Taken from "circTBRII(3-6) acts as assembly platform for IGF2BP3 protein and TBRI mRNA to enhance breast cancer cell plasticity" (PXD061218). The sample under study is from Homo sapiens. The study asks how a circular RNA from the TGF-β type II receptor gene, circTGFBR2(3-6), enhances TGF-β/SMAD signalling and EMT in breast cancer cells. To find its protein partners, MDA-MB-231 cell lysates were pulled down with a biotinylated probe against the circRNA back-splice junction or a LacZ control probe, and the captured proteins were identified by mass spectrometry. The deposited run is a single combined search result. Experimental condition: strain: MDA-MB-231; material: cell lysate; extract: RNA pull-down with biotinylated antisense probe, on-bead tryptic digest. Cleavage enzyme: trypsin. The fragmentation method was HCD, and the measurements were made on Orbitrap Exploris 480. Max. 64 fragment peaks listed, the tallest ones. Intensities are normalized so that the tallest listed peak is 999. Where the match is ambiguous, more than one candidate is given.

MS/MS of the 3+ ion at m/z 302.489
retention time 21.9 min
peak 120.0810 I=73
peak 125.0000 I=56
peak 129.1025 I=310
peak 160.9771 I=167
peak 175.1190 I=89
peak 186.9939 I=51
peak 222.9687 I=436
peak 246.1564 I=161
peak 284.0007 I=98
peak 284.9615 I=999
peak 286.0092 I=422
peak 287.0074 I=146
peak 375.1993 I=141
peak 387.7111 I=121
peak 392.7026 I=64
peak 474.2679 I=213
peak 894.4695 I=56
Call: MGDKVEAR
Reliability: 99%
Modifications: none
Molecular formula: C36H64N12O13S
Theoretical neutral mass: 904.4437 Da
Matched intensity: 20%
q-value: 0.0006
Protein match: Pyruvate carboxylase, mitochondrial (PC, P11498)
Location: 149-156
Measured neutral mass: 904.445 Da
Assignments: 175.12 y1, 246.16 y2, 375.20 y3, 387.71 y7^2+, 474.27 y4